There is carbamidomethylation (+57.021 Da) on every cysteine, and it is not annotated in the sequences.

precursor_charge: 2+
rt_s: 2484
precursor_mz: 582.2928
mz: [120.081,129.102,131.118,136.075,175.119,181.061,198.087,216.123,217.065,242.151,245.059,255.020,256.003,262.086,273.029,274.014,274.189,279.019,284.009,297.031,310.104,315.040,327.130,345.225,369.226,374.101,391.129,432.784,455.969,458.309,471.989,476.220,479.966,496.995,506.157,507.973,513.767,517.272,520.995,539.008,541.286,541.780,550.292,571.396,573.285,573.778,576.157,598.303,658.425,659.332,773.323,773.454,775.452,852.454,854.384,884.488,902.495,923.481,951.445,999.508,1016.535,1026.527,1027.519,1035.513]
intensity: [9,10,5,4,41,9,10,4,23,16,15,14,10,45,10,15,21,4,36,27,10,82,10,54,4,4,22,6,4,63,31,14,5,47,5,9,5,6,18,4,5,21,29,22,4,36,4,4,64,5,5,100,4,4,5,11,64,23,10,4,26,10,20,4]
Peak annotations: {"y(1) +R": 175.119, "y(2) +V": 274.189, "y(3) +A": 345.225, "y(4) +L": 458.309, "y(5) +I": 571.396, "y(6) +S": 658.425, "y(7) +D": 773.454, "y(8) +E": 902.495, "y(9) +N": 1016.535, "b(2) +M[+15.9949]N": 262.086, "b(3) +E": 391.129, "b(4) +D": 506.157, "y(8)-H2O": 884.488, "y(9)-NH3": 999.508, "b(2)-CH4SO": 198.087, "b(2)-NH3": 245.059, "b(3)-CH4SO": 327.130, "b(3)-NH3": 374.101, "b(5)-NH3": 576.157, "prec-CH4SO(2+)": 550.292, "prec-H2O(2+)": 573.285, "prec-NH3(2+)": 573.778}
Shortlist:
1) M[+15.9949]NEDSILAVR 99%
Formula: C47H82N14O18S
Precursor error: +5.0 ppm
Precursor neutral mass: 1162.571 Da
Order taken from the database: none

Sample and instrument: The analysed material came from Homo sapiens. Fragmented using HCD.